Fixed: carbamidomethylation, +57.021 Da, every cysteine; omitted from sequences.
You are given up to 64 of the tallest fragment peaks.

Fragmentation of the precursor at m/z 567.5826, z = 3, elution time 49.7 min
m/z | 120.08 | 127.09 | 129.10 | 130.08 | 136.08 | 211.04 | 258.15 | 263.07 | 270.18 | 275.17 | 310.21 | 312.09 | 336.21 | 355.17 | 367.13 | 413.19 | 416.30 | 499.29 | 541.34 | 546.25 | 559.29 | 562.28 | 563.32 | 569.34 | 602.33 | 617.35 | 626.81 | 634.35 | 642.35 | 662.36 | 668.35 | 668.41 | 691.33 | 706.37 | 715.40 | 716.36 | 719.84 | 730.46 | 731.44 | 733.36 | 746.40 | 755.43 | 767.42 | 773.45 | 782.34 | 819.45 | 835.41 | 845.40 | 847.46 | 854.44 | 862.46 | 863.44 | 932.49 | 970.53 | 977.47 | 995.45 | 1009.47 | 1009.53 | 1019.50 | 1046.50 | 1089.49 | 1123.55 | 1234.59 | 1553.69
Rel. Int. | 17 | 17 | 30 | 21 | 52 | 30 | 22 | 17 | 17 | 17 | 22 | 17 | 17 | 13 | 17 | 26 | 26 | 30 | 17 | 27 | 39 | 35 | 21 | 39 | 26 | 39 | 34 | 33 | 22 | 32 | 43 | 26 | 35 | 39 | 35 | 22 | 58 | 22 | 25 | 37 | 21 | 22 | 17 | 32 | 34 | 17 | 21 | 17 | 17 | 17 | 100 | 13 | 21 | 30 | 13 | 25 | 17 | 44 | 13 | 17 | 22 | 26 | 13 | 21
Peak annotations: y4 (559.29), y5 +R (715.40), y6 +F (862.46), y7 +F (1009.53), y8 +N (1123.55), y8²⁺ (562.28), y9²⁺ +E (626.81), y10²⁺ +E (691.33), y11²⁺ +G (719.84), y12 +D (1553.69), b2 +M[+15.9949]D (263.07), y1-NH3 (130.08), y2-H2O (258.15), y9-H2O (1234.59), prec-CH4SO³⁺ (546.25), immonium F (120.08)
Proposed peptide: M[+15.9949]DGEENFFRPWEK
ID confidence: almost certain
PTMs: oxidation on M1
Elemental formula: C76H105N19O24S
Share of listed intensity explained: 32%
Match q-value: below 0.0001
Measured neutral mass: 1699.726 Da
Order not fixed by the main ion series: P10-K13

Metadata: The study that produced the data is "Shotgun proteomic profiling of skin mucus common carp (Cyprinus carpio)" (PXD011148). The origin of the sample is Cyprinus carpio. Recorded for this sample: material: skin mucus; treatment: Ichthyophthirius multifiliis exposure by cohabitation; time: 1 day post-exposure; group: exposed 1 day. Protein digestion was performed with trypsin. Mass spectrometer: TripleTOF 5600.